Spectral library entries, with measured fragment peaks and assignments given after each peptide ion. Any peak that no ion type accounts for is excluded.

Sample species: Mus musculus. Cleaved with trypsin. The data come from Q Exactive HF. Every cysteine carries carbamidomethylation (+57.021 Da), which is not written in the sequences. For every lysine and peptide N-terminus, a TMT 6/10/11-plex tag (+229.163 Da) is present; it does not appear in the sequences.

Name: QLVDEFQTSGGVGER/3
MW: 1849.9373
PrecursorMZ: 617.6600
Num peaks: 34
101.072 11 imm Q
102.056 12 imm E
112.087 4 imm R-NH3
120.081 100 imm F
157.097 3 int. GV
158.093 8 y1-NH3
175.119 23 y1
187.071 5 int. GE
202.082 3 int. SGG
215.103 3 int. VD
230.170 21 cleaved tag
245.077 9 int. DE
276.135 4 int. FQ
330.234 8 a1
344.157 9 y3-NH3
358.229 43 b1
361.183 9 y3
443.319 5 a2
460.251 3 y4
471.313 45 b2
517.274 9 y5
542.386 4 a3
570.382 23 b3
574.296 24 y6
661.327 28 y7
685.410 74 b4
762.376 25 y8
786.457 12 a5
814.452 48 b5
872.420 3 y9-H2O
873.408 7 y9-NH3
890.433 5 y9
933.520 4 a6
961.518 5 b6
Chance of being right: 90%

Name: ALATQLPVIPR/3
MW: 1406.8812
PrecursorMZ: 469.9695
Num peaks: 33
101.072 26 imm Q
112.087 7 imm R-NH3
158.093 16 y1-NH3
169.134 38 int. PV-CO
175.119 64 y1
183.149 7 int. LP-CO
185.165 4 int. VI-CO
197.129 54 int. PV
211.144 19 int. LP
213.160 4 int. VI
230.170 62 cleaved tag
255.145 50 y2-NH3
272.172 35 y2
273.213 11 a1
291.192 10 y5++
301.207 39 b1
310.213 21 int. LPV
368.229 5 y3-NH3
385.256 25 y3
386.297 11 a2
414.292 77 b2
423.297 4 int. LPVI
457.334 7 a3
484.325 32 y4
485.329 81 b3
558.382 7 a4
568.367 52 b4-H2O
581.378 100 y5
586.377 34 b4
686.441 11 a5
694.463 8 y6
696.422 11 b5-H2O
714.436 30 b5
Chance of being right: 99%

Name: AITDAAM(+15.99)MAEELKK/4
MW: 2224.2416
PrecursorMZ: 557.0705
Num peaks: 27
104.053 9 imm M
201.087 3 int. AE
203.085 10 int. MA
230.171 47 cleaved tag
273.213 5 a1
301.208 16 b1
367.272 6 y2++
376.276 21 y1
386.297 4 a2
414.292 19 b2
423.813 14 y3++
488.335 16 y4++
497.328 4 b3-H2O
515.340 6 b3
543.852 4 y5-H2O++
552.856 35 y5++
588.375 42 y6++
612.357 5 b4-H2O
630.367 100 b4
653.895 27 y7++
673.410 4 a5
701.404 78 b5
744.448 7 a6
754.427 4 b6-H2O
772.442 59 b6
855.479 3 b7-CH4SO
919.478 8 b7
Chance of being right: 98%

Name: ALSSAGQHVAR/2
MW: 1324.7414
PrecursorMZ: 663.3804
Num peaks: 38
110.072 100 imm H
112.088 6 imm R-NH3
158.093 6 y1-NH3
175.119 40 y1
209.140 11 int. HV-CO
229.129 3 y2-NH3
230.171 59 cleaved tag
237.135 16 int. HV
246.156 10 y2
273.213 27 a1
301.208 41 b1
323.147 5 int. GQH
345.225 6 y3
386.298 6 a2
414.292 16 b2
422.215 4 int. GQHV
465.256 10 y4-NH3
482.287 6 y4
482.760 3 b8-NH3++
491.271 21 b8++
501.324 13 b3
540.805 4 b9++
560.361 4 a4
570.347 5 b4-H2O
588.357 14 b4
654.871 5 parent-NH3++
659.395 15 b5
667.368 6 y6
716.415 25 b6
738.407 7 y7
816.479 19 a7
825.434 12 y8
844.474 70 b7
894.460 3 y9-H2O
912.467 21 y9
953.541 5 a8
981.534 9 b8
1025.552 20 y10
Chance of being right: 99%

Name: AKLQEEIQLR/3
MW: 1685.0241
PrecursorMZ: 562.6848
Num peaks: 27
101.072 17 imm Q
102.056 11 imm E
112.088 12 imm R-NH3
158.093 25 y1-NH3
175.119 70 y1
230.171 100 cleaved tag
242.150 10 int. LQ
271.177 9 y2-NH3
273.213 12 a1
288.204 9 y2
301.207 13 b1
329.736 12 b2++
386.280 12 b3++
416.263 7 y3
450.308 22 b4++
514.830 37 b5++
529.348 21 y4
579.351 79 b6++
635.894 16 b7++
658.390 15 y5
693.422 5 y9++
699.922 10 b8++
787.433 11 y6
898.462 5 y7-NH3
915.491 10 y7
1028.570 12 y8
1157.688 5 b6
Chance of being right: 99%